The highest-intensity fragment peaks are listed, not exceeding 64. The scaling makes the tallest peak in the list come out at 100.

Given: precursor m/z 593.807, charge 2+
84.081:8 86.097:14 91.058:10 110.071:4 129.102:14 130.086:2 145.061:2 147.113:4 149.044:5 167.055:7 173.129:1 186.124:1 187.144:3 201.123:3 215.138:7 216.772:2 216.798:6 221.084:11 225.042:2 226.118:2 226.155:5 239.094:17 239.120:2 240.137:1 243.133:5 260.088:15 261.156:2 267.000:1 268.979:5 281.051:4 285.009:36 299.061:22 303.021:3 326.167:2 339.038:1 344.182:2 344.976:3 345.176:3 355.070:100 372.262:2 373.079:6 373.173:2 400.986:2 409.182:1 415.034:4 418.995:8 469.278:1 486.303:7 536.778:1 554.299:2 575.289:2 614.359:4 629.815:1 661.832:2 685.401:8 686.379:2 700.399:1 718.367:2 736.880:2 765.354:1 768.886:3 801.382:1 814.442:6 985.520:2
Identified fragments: 260.088 is b3, 129.102 is y1-H2O, 86.097 is imm(L/I), 685.401 is y7, 84.081 is imm(K-NH3), 486.303 is y4, 814.442 is y8, 614.359 is y6, 147.113 is y1, 345.176 is a4, 130.086 is y1-NH3, 373.173 is b4, 145.061 is b2, 261.156 is y2, 469.278 is y4-NH3
Peptide matches:
1. SGDLEAGAPKNK [99%]
Molecular formula: C49H83N15O19 | Theoretical neutral mass: 1185.5990 Da | Matched intensity: 22% | Cleavages seen: 8 of 11 | Protein match: Treacle protein (Tcof1, O08784) | Location: 1191-1202 | Observed mass: 1185.599 Da

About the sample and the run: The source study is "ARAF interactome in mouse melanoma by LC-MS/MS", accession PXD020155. Sample from Mus musculus. Sample conditions: strain: NRAS-mutated mouse melanoma cells; material: cultured melanoma cells; medium: HAM F-12 with 10% fetal bovine serum; extract: anti-ARAF immunoprecipitation, on-bead tryptic digest. Digestion of the proteins employed trypsin. Which instrument and fragmentation? Q Exactive HF-X and HCD.